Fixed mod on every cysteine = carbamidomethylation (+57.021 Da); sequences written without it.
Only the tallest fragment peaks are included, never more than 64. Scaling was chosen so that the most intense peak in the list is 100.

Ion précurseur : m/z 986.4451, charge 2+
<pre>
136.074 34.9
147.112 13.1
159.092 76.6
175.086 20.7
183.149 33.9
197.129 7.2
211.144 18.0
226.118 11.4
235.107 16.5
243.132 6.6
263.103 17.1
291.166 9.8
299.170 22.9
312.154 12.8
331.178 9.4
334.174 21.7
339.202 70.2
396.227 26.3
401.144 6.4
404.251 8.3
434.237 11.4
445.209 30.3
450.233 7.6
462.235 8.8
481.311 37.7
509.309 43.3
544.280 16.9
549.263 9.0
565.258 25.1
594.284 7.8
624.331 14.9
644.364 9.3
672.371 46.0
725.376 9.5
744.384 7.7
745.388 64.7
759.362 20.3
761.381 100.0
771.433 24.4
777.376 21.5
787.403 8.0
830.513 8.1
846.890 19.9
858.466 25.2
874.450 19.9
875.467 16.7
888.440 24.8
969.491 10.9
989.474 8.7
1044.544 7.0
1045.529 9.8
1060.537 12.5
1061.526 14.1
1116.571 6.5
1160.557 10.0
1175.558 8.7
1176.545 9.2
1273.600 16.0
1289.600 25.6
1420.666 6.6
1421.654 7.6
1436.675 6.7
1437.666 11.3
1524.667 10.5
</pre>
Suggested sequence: FDWSFNDADLPVDTW(ox)K (0.60)
Precursor neutral mass: 1970.876 Da
Assigned peaks: 147.112 = y1+, 159.092 = imm(W), 235.107 = a2+, 263.103 = b2+, 312.154 = int. PVD, 331.178 = y2-H2O+, 450.233 = y3+, 565.258 = y4+, 761.381 = y6+, 846.890 = y14-NH3++, 1060.537 = y9+, 1175.558 = y10+, 1289.600 = y11+, 1436.675 = y12+, 1437.666 = y12+ 13C

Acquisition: Organism: Sordaria macrospora. The sample: strain: R19027 (wild type); genotype: wild type; genome: PRJNA391581; material: mycelium; time: 7 days; medium: BMM liquid medium; method: trypsin digestion, pH 8. The peptides result from digestion with trypsin.